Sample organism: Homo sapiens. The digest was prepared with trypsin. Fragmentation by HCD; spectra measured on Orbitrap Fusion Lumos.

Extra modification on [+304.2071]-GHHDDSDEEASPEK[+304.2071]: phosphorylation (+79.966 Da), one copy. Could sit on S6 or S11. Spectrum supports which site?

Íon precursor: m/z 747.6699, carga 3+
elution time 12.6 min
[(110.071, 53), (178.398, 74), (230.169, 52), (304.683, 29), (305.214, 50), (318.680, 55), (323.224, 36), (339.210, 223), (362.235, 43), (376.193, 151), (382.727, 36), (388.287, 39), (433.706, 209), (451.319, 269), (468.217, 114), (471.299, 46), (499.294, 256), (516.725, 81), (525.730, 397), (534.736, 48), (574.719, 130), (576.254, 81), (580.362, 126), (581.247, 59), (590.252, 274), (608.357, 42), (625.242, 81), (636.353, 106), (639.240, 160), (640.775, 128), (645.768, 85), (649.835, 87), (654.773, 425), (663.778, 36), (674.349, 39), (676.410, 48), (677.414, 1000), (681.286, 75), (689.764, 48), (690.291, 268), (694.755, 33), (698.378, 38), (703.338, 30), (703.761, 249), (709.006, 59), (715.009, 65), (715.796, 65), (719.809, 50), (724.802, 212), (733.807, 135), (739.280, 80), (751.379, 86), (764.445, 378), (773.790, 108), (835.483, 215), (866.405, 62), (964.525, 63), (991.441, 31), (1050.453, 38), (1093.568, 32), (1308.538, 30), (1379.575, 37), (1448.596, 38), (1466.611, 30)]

The location is S6: [+304.2071]-GHHDDS[+79.9663]DEEASPEK[+304.2071]. Agreement with b9^2+ at 703.761, y4 at 764.445 and y5 at 835.483 is found for S6 but not for S11.

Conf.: almost certain, 99%
Ion assignments:
mz,ion
110.07,immonium H
305.21,cleaved tag
318.68,b3^2+
339.21,y3^2+
362.24,b1
376.19,b4^2+
382.73,y4^2+
433.71,b5^2+
451.32,y1
468.22,b6-98^2+
471.30,a2
499.29,b2
525.73,b7-98^2+
574.72,b7^2+
580.36,y2
590.25,b8-98^2+
608.36,a3
636.35,b3
639.24,b8^2+
654.77,b9-98^2+
677.41,y3
690.29,b10-98^2+
694.76,b9-18^2+
703.76,b9^2+
715.01,parent-98^3+
733.81,b11-98^2+
739.28,b10^2+
751.38,b4
764.45,y4
773.79,b11-18^2+
835.48,y5
866.41,b5
964.53,y6
1050.45,b7-98
1093.57,y7
1308.54,b9-98
1379.58,b10-98
1466.61,b11-98